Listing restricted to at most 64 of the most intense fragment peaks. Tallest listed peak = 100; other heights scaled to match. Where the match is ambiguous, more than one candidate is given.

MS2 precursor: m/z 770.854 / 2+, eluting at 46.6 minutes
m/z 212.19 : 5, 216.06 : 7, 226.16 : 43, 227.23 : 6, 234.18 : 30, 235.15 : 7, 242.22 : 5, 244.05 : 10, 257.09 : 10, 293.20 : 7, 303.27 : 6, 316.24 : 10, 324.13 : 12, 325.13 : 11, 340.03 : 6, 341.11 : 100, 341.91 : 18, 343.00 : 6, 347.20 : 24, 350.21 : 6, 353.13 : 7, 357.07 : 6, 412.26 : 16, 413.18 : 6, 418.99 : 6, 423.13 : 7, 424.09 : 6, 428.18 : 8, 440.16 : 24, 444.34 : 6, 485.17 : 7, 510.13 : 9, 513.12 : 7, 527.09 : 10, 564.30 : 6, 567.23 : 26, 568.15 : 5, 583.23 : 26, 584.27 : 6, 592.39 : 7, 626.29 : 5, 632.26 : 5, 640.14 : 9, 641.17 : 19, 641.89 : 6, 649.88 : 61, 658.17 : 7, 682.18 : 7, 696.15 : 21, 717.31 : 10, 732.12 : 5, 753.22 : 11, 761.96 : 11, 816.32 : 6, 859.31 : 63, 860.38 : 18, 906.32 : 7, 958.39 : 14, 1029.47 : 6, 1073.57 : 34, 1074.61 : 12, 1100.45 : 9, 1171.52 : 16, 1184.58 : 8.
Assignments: y2 +SK 234.18, y3 +L 347.20, y4 +Y 510.13, y5 +G 567.23, y6 +E 696.15, y7 +Y 859.31, y8 +V 958.39, y9 +D 1073.57, y11^2+ +PQ 649.88, b3 +[Gln->pyro-Glu]-QMP 340.03, b5 +QD 583.23, b6 +V 682.18, y2-H2O 216.06, y10-NH3 1184.58, b2-NH3 226.16, a4 440.16, parent-H2O^2+ 761.96, y5 13C 568.15, b5 13C 584.27, y7 13C 860.38, y9 13C 1074.61
Top candidate: [Gln->pyro-Glu]-QMPQDVYEGYLSK (high, 99%)
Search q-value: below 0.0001
Species: Bacillus subtilis
Precursor neutral mass: 1539.693 Da
Order not fixed by the main ion series: Q1-M2, S12-K13

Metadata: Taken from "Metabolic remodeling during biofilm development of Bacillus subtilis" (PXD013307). The sample was prepared from Bacillus subtilis subsp. subtilis NCIB 3610 = ATCC 6051 = DSM 10. Conditions of this sample: strain: NCIB 3610; material: pellicle biofilm cells; time: 28 h. Digestion was done with trypsin. Note that fragmentation was by HCD. Fragments were measured at unit resolution, so match them within 0.5 m/z.